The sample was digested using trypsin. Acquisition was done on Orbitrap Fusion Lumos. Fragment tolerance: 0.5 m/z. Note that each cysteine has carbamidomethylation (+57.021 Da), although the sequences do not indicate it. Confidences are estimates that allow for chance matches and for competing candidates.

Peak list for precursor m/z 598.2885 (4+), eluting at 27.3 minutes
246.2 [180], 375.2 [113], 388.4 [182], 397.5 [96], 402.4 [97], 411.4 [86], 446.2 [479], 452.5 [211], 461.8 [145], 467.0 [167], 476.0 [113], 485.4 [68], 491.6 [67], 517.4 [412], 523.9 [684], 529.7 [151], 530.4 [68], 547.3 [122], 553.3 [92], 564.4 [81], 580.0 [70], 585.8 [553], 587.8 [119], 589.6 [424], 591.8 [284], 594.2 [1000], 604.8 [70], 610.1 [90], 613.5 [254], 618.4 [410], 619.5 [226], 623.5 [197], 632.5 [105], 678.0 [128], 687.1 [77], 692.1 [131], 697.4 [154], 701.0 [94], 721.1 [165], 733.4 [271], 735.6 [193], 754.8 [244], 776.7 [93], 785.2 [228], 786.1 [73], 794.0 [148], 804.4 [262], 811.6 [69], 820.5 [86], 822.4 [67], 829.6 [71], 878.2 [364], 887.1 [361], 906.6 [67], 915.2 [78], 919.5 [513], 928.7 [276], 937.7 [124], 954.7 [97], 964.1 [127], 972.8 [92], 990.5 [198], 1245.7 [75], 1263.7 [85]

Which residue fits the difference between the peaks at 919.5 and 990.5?
The separation is 71.0, consistent with alanine (A) at residue mass 71.0.

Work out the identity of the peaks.
y2 +AR	246.2
y3 +E	375.2
y4 +A	446.2
y5 +A	517.4
y6 +T	618.4
y7 +D	733.4
y8 +A	804.4
y9 +D	919.5
y10 +A	990.5
y11++ +H	564.4
y14++ +LEA	721.1
y19+++	697.4
y20+++ +D	735.6
b7++	411.4
b8++ +E	476.0
b11 +LEA	1263.7
b11++	632.5
b12++ +H	701.0
b13+++ +A	491.6
b14++ +D	794.0
b15++ +A	829.6
b16++ +D	887.1
b17++ +T	937.7
b11-H2O	1245.7
b11-H2O++	623.5
b12-H2O++	692.1
b15-H2O++	820.5
b16-H2O++	878.2
b17-H2O++	928.7
b18-H2O++	964.1
b5-H2O or b15+++	553.3
precursor-H2O++++	594.2

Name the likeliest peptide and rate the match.
EGDLRLHELEAHADADTAAEAR [confident, 99%]

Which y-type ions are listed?
y2, y3, y4, y5, y6, y7, y8, y9, y10, y11, y14, y19 and y20.

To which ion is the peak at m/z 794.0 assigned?
The peak at m/z 794.0 is the ion b14++, which here means the first 14 residues (EGDLRLHELEAHAD), charge 2+.